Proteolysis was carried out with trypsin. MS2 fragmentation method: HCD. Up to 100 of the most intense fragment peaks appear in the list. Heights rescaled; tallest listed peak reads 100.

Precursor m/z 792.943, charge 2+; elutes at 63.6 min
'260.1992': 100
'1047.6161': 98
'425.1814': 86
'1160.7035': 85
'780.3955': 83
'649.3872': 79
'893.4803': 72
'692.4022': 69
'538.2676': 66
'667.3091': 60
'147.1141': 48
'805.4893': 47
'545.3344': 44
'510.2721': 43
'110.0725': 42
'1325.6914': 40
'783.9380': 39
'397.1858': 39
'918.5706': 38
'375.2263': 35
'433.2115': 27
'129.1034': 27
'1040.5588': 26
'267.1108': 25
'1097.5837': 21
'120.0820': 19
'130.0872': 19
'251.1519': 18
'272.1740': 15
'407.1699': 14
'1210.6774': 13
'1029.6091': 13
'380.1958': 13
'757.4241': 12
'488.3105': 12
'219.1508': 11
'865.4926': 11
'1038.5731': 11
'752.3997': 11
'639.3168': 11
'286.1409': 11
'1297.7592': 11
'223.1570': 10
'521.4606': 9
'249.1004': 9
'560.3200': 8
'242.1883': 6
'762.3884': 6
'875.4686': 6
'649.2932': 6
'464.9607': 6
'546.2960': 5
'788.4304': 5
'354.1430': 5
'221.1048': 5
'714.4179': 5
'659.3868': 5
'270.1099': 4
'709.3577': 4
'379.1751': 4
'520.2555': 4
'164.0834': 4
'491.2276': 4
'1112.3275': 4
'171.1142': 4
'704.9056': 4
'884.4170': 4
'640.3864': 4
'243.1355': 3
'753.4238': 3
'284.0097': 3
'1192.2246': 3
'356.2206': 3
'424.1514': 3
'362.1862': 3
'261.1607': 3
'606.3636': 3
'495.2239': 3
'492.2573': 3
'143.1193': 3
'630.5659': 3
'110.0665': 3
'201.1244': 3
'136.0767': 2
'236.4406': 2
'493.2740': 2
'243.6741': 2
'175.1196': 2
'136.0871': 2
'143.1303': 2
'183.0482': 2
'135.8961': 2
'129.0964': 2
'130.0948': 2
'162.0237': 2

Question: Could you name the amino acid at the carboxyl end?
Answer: K, lysine.

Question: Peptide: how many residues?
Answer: Number of residues: 14.

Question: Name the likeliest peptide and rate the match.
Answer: ASEHLELIFGLDLK
How sure: 99%

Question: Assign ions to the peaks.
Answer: 110.0725: imm H, 120.0820: imm F, 129.1034: y1-H2O, 130.0872: y1-NH3, 143.1193: int(GL-CO), 147.1141: y1, 171.1142: int(GL), 223.1570: int(HL-CO), 242.1883: y2-H2O, 243.1355: int(LE), 249.1004: int(EH-H2O), 251.1519: int(HL), 260.1992: y2, 261.1607: int(IF), 267.1108: int(EH), 270.1099: b3-H2O, 286.1409: int(GLD), 354.1430: int(SEH), 356.2206: int(LEL), 362.1862: int(EHL-H2O), 375.2263: y3, 380.1958: int(EHL), 397.1858: a4, 407.1699: b4-H2O, 425.1814: b4, 433.2115: int(FGLD), 488.3105: y4, 510.2721: a5, 520.2555: b5-H2O, 538.2676: b5, 545.3344: y5, 639.3168: a6, 640.3864: y11-H2O++, 649.2932: b6-H2O, 649.3872: y11++, 667.3091: b6, 692.4022: y6, 704.9056: y12-H2O++, 752.3997: a7, 757.4241: y13++, 762.3884: b7-H2O, 780.3955: b7, 783.9380: parent-H2O++, 805.4893: y7, 875.4686: b8-H2O, 893.4803: b8, 918.5706: y8, 1029.6091: y9-H2O, 1040.5588: b9, 1047.6161: y9, 1097.5837: b10, 1160.7035: y10, 1297.7592: y11, 1325.6914: b12